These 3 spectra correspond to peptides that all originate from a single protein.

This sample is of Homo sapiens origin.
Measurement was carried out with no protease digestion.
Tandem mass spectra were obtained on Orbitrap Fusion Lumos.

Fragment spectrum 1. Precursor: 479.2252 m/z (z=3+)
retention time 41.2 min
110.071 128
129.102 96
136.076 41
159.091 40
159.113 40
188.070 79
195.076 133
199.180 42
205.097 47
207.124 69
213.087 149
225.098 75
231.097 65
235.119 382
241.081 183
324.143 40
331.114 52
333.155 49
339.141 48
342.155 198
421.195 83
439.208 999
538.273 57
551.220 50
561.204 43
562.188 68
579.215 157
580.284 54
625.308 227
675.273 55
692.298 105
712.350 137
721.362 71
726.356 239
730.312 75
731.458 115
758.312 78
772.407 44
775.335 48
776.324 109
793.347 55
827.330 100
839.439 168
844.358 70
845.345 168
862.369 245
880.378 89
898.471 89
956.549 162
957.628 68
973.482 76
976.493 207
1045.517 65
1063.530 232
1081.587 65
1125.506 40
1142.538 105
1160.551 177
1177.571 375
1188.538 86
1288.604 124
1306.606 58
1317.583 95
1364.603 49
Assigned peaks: imm H 110.071, imm W 159.091, y1 205.097, internal-PH-CO 207.124, internal-SH 225.098, a2 231.097, internal-PH 235.119, b2-H2O 241.081, y2-H2O 324.143, internal-NSH 339.141, y2 342.155, y3-H2O 421.195, y3 439.208, y4 538.273, b5-H2O 579.215, y10-H2O++ 580.284, y5 625.308, b6-H2O 692.298, y6 726.356, b7-H2O 793.347, y7 839.439, b8-H2O 880.378, y8 976.493, y9-H2O 1045.517, y9 1063.530, y10-NH3 1160.551, y10 1177.571, y11-H2O 1288.604, y11 1306.606
Suggested sequence: EENSHLTSVPHW
Probability correct: 99%

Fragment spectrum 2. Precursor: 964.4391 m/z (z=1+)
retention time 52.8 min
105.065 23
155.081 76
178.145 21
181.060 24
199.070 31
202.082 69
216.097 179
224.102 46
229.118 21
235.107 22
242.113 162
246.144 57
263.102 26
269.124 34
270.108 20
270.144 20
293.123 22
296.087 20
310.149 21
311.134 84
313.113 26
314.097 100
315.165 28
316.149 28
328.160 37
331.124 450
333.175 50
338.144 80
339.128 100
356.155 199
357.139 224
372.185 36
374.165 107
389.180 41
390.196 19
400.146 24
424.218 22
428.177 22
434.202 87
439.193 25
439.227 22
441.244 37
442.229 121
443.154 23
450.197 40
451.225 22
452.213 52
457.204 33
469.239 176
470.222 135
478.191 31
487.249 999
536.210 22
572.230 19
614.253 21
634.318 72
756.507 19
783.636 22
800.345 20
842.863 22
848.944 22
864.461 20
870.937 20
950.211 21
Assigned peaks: internal-PG 155.081, internal-SN 202.082, b2 216.097, internal-PGS-H2O 224.102, internal-DF-CO 235.107, internal-PGS 242.113, y2 246.144, internal-DF 263.102, y3-H2O 315.165, b3 331.124, y3 333.175, internal-PGSN 356.155, y4-H2O 372.185, internal-FPGS 389.180, y4 390.196, a4 450.197, y5-H2O 469.239, y5-NH3 470.222, b4 478.191, y5 487.249, b6-H2O 614.253, y6 634.318
Suggested sequence: SQDFPGSNL
Probability correct: 99%

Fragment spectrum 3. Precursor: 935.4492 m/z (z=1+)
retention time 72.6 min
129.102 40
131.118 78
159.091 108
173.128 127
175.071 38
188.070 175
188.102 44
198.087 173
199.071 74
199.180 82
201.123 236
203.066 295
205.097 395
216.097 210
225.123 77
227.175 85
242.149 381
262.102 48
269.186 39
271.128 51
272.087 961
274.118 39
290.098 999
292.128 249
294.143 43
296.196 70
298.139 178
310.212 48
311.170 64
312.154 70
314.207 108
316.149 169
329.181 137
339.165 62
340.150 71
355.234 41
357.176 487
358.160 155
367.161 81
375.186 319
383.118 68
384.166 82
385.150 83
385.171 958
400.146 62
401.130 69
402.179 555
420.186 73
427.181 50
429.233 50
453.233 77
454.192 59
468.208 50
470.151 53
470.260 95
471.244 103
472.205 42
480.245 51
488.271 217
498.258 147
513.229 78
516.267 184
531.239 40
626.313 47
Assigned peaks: imm W 159.091, a2 175.071, b2 203.066, y1 205.097, a3 262.102, y2-H2O 274.118, b3 290.098, y2 292.128, internal-SLL-H2O 296.196, internal-DSL-H2O 298.139, internal-LQS-H2O 311.170, internal-SLL 314.207, internal-DSL 316.149, internal-LQS 329.181, internal-LLQ 355.234, b4-H2O 385.171, y3-H2O 402.179, y3 420.186, internal-DSLL 429.233, a5 488.271, b5-H2O 498.258, b5 516.267, b6-H2O 626.313
Suggested sequence: SDSLLQSW
Probability correct: 99%

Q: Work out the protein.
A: Protein C-ets-2 (ETS2, P15036).

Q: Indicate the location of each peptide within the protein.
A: EENSHLTSVPHW (179-190), SQDFPGSNL (255-263), SDSLLQSW (289-296).

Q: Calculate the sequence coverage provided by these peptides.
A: Of 469 residues, they cover 29 (6%).